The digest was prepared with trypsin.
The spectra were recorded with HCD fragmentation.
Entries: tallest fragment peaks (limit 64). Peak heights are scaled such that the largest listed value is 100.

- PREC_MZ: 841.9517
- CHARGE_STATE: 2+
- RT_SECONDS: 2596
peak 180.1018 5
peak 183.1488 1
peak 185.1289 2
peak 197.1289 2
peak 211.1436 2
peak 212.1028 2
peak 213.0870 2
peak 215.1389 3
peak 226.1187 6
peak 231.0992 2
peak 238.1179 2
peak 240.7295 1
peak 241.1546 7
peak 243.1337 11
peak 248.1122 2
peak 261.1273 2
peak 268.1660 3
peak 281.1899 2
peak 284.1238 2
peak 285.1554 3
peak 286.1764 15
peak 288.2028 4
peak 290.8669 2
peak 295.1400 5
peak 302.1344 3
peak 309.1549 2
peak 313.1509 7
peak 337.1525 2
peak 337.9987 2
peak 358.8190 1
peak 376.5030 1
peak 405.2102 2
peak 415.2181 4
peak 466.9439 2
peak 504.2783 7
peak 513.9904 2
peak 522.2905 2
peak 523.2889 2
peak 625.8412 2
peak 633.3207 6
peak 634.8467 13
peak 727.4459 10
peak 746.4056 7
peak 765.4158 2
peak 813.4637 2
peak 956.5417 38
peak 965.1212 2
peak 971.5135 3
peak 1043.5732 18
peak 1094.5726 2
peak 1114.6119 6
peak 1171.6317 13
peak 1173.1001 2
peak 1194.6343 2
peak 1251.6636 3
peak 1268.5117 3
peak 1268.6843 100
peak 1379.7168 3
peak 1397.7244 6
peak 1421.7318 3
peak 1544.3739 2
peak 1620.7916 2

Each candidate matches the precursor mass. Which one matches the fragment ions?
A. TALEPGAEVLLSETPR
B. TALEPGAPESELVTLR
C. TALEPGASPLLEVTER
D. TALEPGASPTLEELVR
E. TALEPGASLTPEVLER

Option C. Totals of matched b and y ions: 9 for A, 10 for B, 14 for C, 10 for D and 11 for E.

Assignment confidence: near certain, 98%
Marked peaks: y3 +TER = 405.21; y4 +V = 504.28; y5 +E = 633.32; y6 +L = 746.41; y8 +PL = 956.54; y9 +S = 1043.57; y9²⁺ = 522.29; y10 +A = 1114.61; y11 +G = 1171.63; y12 +P = 1268.68; y12²⁺ = 634.85; y13 +E = 1397.72; b3 +TAL = 286.18; b4 +E = 415.22; y12-NH3 = 1251.66; y12-H2O²⁺ = 625.84; b3-H2O = 268.17; int. PL-CO = 183.15; int. AL = 185.13; int. PL = 211.14; int. TE-H2O = 213.09; int. LE-CO = 215.14; int. PGA = 226.12; int. TE = 231.10; int. LE = 243.13; int. EPG = 284.12; int. PGAS = 313.15; int. PGASPL = 523.29